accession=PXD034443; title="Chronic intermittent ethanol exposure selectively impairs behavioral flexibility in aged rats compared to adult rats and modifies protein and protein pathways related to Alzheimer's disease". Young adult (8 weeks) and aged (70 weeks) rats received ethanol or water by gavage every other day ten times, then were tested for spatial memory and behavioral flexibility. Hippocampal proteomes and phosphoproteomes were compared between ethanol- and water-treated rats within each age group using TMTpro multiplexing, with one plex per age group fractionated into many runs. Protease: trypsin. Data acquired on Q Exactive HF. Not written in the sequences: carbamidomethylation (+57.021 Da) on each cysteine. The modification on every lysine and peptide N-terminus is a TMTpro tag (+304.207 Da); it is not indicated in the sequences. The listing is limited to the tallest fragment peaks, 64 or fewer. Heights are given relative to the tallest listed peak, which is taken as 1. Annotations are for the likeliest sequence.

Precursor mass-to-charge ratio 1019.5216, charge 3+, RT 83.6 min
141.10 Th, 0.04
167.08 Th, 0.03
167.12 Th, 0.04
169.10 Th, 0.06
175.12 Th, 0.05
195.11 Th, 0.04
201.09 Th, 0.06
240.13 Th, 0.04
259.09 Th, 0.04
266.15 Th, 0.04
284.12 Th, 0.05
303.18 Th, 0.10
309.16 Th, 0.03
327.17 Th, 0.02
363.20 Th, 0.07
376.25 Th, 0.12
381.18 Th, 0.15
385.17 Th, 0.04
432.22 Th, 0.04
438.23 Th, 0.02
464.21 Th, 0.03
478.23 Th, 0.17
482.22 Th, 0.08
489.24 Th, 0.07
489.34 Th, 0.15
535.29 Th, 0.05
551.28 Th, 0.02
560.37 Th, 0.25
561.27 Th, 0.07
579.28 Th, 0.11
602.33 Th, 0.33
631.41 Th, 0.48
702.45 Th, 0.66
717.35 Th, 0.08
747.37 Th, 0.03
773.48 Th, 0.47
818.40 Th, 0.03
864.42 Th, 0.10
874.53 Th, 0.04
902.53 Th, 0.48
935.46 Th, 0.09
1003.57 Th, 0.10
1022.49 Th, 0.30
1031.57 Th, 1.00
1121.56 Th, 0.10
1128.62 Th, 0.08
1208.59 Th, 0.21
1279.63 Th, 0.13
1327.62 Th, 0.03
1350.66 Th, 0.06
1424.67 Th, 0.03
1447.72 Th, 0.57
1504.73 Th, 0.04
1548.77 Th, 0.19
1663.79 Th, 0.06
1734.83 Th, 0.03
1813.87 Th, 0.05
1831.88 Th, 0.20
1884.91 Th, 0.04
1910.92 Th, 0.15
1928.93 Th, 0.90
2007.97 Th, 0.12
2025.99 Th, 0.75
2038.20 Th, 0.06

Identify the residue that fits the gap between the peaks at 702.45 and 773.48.
Gap: 71.03 | Match: alanine (A) | Residue mass: 71.04

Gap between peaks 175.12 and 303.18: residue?
Delta = 128.06; match: glutamine (Q) (residue mass 128.06).

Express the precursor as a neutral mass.
With 1.00728 as the proton mass, (m/z − 1.00728) × 3 = 3055.543 Da.

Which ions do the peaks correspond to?
internal PA-28 = 141.10, internal PP-28 = 167.12, internal PA = 169.10, y1 = 175.12, internal PP = 195.11, internal AE = 201.09, internal PAA = 240.13, internal EE = 259.09, internal PPA = 266.15, internal PAD = 284.12, y2 = 303.18, internal PAAS = 327.17, internal PPPA = 363.20, b1 = 376.25, internal PPAD = 381.18, internal PADT = 385.17, y3 = 432.22, internal PPPAD = 478.23, internal PPADT = 482.22, y4 = 489.24, b2 = 489.34, b3 = 560.37, internal PPPADT = 579.28, y5 = 602.33, b4 = 631.41, b5 = 702.45, y6 = 717.35, b6 = 773.48, y7 = 864.42, a7 = 874.53, b7 = 902.53, y8 = 935.46, a8 = 1003.57, y9 = 1022.49, b8 = 1031.57, y10 = 1121.56, b9 = 1128.62, y11 = 1208.59, y12 = 1279.63, y13 = 1350.66, y14 = 1447.72, y15 = 1548.77, y16 = 1663.79, y17 = 1734.83, y18-18 = 1813.87, y18 = 1831.88, y19-18 = 1910.92, y19 = 1928.93, y20-18 = 2007.97, y20 = 2025.99

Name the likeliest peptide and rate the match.
ALAAAAEEPPPADTPAASVSAFDLGEQR
Conf.: very strong

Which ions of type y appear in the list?
y1, y2, y3, y4, y5, y6, y7, y8, y9, y10, y11, y12, y13, y14, y15, y16, y17, y18, y19 and y20.

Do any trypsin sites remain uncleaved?
Zero.